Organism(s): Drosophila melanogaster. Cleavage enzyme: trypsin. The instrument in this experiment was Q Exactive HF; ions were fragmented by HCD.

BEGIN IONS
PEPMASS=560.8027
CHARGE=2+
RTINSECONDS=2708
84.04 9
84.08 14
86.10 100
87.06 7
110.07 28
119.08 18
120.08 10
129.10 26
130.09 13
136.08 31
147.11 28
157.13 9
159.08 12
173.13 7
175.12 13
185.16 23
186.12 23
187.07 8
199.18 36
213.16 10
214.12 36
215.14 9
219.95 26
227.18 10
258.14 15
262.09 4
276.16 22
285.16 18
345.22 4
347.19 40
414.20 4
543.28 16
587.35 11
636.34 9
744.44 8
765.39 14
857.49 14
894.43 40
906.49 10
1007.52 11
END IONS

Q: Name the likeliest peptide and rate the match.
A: ILEEYQVAR (confidence 99%)

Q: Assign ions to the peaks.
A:
y1 175.12
y3 345.22
y5 636.34
y6 765.39
y7 894.43
y8 1007.52
b2 227.18
a2 199.18
Imm-E-H2O 84.04
Imm-L/I 86.10
Imm-Y 136.08